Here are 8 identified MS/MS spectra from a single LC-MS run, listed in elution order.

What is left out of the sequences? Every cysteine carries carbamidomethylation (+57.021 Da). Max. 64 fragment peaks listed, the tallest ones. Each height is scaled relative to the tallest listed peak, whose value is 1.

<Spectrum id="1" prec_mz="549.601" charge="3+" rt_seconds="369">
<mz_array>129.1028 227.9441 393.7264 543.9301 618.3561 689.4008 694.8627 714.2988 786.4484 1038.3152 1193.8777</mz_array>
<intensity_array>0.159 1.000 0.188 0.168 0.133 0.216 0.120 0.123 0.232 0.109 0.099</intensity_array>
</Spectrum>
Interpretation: EETDKEEPASKQQK
Assignment confidence: fairly confident, 90%
Peak identities: 129.10 -> y1-H2O, 393.73 -> y7^2+, 543.93 -> parent-NH3^3+, 618.36 -> y5, 689.40 -> y6, 694.86 -> y12^2+, 714.30 -> b6-H2O, 786.45 -> y7

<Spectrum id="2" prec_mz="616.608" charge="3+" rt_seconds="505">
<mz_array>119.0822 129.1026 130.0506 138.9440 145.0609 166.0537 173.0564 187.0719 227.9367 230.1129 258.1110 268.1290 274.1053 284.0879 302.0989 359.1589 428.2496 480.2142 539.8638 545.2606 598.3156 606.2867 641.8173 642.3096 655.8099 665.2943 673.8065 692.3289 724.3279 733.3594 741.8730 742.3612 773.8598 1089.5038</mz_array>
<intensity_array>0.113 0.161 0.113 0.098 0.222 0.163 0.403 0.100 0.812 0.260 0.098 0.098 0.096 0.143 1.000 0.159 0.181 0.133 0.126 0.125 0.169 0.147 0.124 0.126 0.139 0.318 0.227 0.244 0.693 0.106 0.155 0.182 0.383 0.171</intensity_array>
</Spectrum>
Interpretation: DGEVTQESKQEHKDAM[+15.9949]
Assignment confidence: fairly confident, 90%
Peak identities: 145.06 -> a2, 166.05 -> y1, 173.06 -> b2, 187.07 -> int GE, 230.11 -> int TQ, 258.11 -> int QE, 274.11 -> a3, 284.09 -> b3-H2O, 302.10 -> b3, 359.16 -> int TQE, 480.21 -> y4, 545.26 -> y9^2+, 665.29 -> y11-NH3^2+, 673.81 -> y11^2+, 692.33 -> y12-CH4SO^2+, 724.33 -> y12^2+, 773.86 -> y13^2+, 1089.50 -> y9

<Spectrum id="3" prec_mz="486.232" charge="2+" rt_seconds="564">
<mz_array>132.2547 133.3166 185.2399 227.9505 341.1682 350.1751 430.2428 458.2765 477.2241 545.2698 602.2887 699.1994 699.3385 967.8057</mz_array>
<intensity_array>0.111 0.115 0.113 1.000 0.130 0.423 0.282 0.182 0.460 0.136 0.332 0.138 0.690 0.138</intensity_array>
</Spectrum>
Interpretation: QGSPGDSAPR
Assignment confidence: fairly confident, 90%
Peak identities: 341.17 -> y7-H2O^2+, 350.18 -> y7^2+, 430.24 -> y4, 477.22 -> parent-H2O^2+, 545.27 -> y5, 602.29 -> y6, 699.34 -> y7

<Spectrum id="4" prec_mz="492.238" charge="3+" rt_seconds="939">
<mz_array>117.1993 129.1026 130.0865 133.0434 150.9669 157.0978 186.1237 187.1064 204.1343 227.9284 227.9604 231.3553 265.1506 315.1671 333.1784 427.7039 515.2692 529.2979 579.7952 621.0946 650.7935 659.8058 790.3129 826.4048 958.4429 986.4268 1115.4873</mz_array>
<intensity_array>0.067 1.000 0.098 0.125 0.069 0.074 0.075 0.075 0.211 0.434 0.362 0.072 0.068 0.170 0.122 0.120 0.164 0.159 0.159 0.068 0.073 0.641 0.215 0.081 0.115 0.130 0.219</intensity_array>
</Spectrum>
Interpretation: GVCESDRAAPVEGK
Assignment confidence: fairly confident, 90%
Peak identities: 129.10 -> a2, 130.09 -> y1-NH3, 133.04 -> immonium C(cam), 157.10 -> b2, 186.12 -> y2-H2O, 187.11 -> y2-NH3, 204.13 -> y2, 265.15 -> y5^2+, 315.17 -> y3-H2O, 333.18 -> y3, 515.27 -> y10^2+, 529.30 -> y5, 579.80 -> y11^2+, 650.79 -> y12-H2O^2+, 659.81 -> y12^2+

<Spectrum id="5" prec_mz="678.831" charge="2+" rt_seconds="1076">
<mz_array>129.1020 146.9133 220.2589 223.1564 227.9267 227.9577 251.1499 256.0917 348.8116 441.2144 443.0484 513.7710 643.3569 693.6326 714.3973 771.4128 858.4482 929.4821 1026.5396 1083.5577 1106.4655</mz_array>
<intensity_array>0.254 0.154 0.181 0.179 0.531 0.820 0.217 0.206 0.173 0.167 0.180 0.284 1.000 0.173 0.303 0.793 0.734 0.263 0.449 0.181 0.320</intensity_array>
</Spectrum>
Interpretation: DSAGPASGAPSAAAAR
Assignment confidence: fairly confident, 90%
Peak identities: 256.09 -> b3-H2O, 513.77 -> y12^2+, 643.36 -> y7, 714.40 -> y8, 771.41 -> y9, 858.45 -> y10, 929.48 -> y11, 1026.54 -> y12, 1083.56 -> y13

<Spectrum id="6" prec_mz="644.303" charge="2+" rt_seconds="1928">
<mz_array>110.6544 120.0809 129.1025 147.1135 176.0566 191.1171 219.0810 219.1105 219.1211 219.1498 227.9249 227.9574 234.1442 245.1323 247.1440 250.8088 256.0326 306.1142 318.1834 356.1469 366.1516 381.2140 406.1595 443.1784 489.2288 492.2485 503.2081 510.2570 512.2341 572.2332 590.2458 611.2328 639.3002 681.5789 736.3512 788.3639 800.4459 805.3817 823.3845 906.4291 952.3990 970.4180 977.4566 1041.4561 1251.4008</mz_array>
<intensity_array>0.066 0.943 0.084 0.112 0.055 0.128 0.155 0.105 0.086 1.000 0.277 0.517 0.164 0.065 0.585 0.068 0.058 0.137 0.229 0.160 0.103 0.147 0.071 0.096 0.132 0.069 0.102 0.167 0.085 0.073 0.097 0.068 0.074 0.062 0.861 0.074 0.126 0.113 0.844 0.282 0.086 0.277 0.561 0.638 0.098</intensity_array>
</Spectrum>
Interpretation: VFAM[+15.9949]SPEEFSK
Assignment confidence: confident, 99%
Peak identities: 120.08 -> immonium F, 129.10 -> y1-H2O, 147.11 -> y1, 219.08 -> int AM[+15.9949], 219.15 -> a2, 234.14 -> y2, 247.14 -> b2, 306.11 -> int AM[+15.9949]S, 318.18 -> b3, 356.15 -> int PEE, 366.15 -> int FAM[+15.9949], 381.21 -> y3, 406.16 -> int EEF, 443.18 -> int SPEE, 492.25 -> y4-H2O, 510.26 -> y4, 590.25 -> int PEEFS, 639.30 -> y5, 736.35 -> y6, 805.38 -> y7-H2O, 823.38 -> y7, 970.42 -> y8, 977.46 -> y9-CH4SO, 1041.46 -> y9

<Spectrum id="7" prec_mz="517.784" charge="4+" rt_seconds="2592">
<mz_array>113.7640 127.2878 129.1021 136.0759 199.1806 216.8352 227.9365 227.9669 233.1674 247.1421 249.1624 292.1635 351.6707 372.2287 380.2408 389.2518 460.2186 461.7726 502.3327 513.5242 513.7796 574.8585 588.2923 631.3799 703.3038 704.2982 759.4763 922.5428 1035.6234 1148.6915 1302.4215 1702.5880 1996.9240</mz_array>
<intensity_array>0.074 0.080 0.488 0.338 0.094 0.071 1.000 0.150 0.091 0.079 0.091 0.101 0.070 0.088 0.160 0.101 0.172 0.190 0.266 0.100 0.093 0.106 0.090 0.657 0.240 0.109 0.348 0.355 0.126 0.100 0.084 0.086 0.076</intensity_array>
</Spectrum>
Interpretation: QGKYQDAEILYKEILTR
Assignment confidence: fairly confident, 90%
Peak identities: 136.08 -> immonium Y, 372.23 -> y3-NH3, 380.24 -> y6^2+, 389.25 -> y3, 460.22 -> b4-NH3, 461.77 -> y7^2+, 502.33 -> y4, 513.52 -> parent-NH3^4+, 513.78 -> parent-NH3^4+ 13C, 574.86 -> y9^2+, 631.38 -> y5, 703.30 -> b6-NH3, 759.48 -> y6, 922.54 -> y7, 1035.62 -> y8

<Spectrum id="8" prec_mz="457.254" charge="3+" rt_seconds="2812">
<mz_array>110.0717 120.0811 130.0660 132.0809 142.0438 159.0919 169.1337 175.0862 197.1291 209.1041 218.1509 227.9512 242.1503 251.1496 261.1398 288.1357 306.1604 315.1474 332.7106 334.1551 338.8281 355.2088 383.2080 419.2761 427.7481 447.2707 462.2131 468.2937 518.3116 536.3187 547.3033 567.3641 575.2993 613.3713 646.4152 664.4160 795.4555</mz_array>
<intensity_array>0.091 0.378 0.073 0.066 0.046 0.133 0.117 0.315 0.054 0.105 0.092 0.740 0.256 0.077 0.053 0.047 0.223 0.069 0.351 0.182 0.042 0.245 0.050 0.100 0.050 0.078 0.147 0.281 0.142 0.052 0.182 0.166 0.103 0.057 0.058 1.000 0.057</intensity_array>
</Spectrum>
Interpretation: FWAGLMPVLHAK
Assignment confidence: confident, 99%
Peak identities: 110.07 -> immonium H, 120.08 -> immonium F, 159.09 -> immonium W, 169.13 -> int PV-CO, 197.13 -> int PV, 209.10 -> int HA, 218.15 -> y2, 242.15 -> int AGL, 251.15 -> int LH, 306.16 -> a2, 315.15 -> int WAG, 332.71 -> y6^2+, 334.16 -> b2, 355.21 -> y3, 447.27 -> int PVLH, 462.21 -> b4, 468.29 -> y4, 518.31 -> int PVLHA, 547.30 -> a5, 567.36 -> y5, 575.30 -> b5, 664.42 -> y6, 795.46 -> y7

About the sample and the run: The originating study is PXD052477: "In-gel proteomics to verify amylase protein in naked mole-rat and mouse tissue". Species listed for the study: Mus musculus and Heterocephalus glaber. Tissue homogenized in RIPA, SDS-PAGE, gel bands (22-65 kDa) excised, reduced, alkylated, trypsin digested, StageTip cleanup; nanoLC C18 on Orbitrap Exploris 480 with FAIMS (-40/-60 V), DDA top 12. The proteins underwent trypsin digestion. The spectra come from Orbitrap Exploris 480, and fragmentation was by HCD.